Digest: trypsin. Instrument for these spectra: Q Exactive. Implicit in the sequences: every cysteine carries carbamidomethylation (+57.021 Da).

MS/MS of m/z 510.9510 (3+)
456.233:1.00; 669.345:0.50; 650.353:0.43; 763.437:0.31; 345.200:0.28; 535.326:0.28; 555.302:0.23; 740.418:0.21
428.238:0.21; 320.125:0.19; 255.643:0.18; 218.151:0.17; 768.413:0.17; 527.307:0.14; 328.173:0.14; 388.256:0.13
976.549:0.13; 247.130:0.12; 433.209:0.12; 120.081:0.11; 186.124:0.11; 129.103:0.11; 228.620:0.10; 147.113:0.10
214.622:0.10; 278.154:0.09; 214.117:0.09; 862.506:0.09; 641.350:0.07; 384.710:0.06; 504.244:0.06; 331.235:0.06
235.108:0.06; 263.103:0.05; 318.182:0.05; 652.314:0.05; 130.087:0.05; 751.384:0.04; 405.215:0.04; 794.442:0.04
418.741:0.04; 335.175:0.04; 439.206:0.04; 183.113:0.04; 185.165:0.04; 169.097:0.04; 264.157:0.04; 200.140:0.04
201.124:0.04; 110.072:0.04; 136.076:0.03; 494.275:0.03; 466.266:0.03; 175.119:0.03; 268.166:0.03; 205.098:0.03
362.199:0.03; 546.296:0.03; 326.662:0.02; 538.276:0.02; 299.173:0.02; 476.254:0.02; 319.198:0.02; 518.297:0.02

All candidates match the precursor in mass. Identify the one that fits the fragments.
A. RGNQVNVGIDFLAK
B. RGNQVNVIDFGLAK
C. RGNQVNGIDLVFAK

B; RGNQVNVIDFGLAK.

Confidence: very high
Fragment ions: [(120.081, "imm. F"), (129.103, "y1-H2O"), (130.087, "y1-NH3"), (147.113, "y1"), (186.124, "internal VN-CO"), (200.140, "y2-H2O"), (201.124, "y2-NH3"), (205.098, "internal FG"), (214.117, "internal VN"), (218.151, "y2"), (228.620, "b4 2+"), (235.108, "internal DF-CO"), (263.103, "internal DF"), (268.166, "y5 2+"), (278.154, "b5 2+"), (318.182, "internal FGL"), (320.125, "internal DFG"), (326.662, "b6-NH3 2+"), (328.173, "b3"), (331.235, "y3"), (335.175, "b6 2+"), (384.710, "b7 2+"), (388.256, "y4"), (428.238, "a4"), (433.209, "internal IDFG"), (439.206, "b4-NH3"), (456.233, "b4"), (518.297, "y5-NH3"), (527.307, "a5"), (535.326, "y5"), (538.276, "b5-NH3"), (555.302, "b5"), (641.350, "a6"), (650.353, "y6"), (652.314, "b6-NH3"), (669.345, "b6"), (740.418, "a7"), (751.384, "b7-NH3"), (763.437, "y7"), (768.413, "b7"), (862.506, "y8"), (976.549, "y9")]